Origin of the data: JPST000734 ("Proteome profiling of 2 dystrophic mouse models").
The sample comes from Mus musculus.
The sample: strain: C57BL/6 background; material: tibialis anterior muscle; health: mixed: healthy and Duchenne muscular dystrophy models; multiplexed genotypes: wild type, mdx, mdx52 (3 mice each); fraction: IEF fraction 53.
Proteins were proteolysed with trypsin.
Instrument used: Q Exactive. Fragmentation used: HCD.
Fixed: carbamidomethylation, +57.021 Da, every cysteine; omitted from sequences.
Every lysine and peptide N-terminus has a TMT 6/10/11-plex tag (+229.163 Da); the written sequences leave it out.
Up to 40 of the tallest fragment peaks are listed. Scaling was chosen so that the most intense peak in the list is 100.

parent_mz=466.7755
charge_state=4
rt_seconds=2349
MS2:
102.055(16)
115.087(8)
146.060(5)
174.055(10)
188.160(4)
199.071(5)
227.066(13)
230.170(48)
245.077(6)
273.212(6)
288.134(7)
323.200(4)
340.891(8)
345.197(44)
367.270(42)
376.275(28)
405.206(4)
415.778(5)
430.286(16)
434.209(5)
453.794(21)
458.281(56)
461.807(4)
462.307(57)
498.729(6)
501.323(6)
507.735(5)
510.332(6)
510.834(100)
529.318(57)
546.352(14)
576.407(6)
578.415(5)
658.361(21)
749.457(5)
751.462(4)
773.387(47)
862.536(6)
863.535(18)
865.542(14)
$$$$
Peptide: DLAEDAPW[Trp->Kynurenin]KK (90%)
Elemental formula: C76[13C]12H141N16[15N]3O24
Mass error: +1.0 ppm
Matched intensity: 82%
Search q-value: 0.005
Observed mass: 1863.073 Da
Order not fixed by the main ion series: none
What each peak is: [(102.055, "E immonium"), (227.066, "int. ED-H2O"), (230.170, "intact tag"), (245.077, "int. ED"), (288.134, "int. PW[Trp->Kynurenin]"), (340.891, "y4^3"), (345.197, "b1"), (367.270, "y2^2"), (376.275, "y1"), (430.286, "a2"), (453.794, "y3-NH3^2"), (458.281, "b2"), (462.307, "y3^2"), (501.323, "a3"), (510.834, "y4^2"), (529.318, "b3"), (546.352, "y5^2"), (658.361, "b4"), (773.387, "b5")]